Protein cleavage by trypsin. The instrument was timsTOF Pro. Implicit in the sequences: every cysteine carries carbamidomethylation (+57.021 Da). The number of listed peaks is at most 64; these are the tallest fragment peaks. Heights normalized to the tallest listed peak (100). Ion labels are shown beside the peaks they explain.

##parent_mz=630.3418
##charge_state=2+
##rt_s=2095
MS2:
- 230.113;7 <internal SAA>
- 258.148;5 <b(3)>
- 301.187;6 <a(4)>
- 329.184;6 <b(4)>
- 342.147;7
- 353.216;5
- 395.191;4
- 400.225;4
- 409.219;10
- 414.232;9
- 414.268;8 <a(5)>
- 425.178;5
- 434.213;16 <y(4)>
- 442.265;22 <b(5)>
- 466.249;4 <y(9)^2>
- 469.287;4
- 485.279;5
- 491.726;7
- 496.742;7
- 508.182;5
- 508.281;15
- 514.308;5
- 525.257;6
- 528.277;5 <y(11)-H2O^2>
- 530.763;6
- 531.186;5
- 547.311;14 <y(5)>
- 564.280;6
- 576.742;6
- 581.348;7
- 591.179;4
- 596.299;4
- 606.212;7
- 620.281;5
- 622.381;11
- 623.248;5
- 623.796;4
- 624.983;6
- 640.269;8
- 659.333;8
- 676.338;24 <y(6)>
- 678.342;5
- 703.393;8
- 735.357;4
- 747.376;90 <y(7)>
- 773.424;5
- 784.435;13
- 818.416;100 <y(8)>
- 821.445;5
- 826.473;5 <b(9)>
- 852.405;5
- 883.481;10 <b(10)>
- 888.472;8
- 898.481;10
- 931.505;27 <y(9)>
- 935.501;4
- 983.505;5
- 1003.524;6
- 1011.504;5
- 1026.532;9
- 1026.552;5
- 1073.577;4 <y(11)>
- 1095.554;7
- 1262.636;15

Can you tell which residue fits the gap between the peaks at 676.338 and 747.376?
Taking the difference yields 71.038, in agreement with alanine (A), residue mass 71.037.

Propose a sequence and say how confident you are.
VSAAIAAEIGAMR - very strong, 99%

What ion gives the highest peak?
Peak at m/z 818.416, assigned y(8): the last 8 residues (AAEIGAMR), charge 1+.

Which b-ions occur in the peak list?
b3, b4, b5, b9 and b10.

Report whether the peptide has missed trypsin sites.
No, none.

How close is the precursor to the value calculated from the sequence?
Theoretical m/z 630.3425; mass error -1.0 ppm.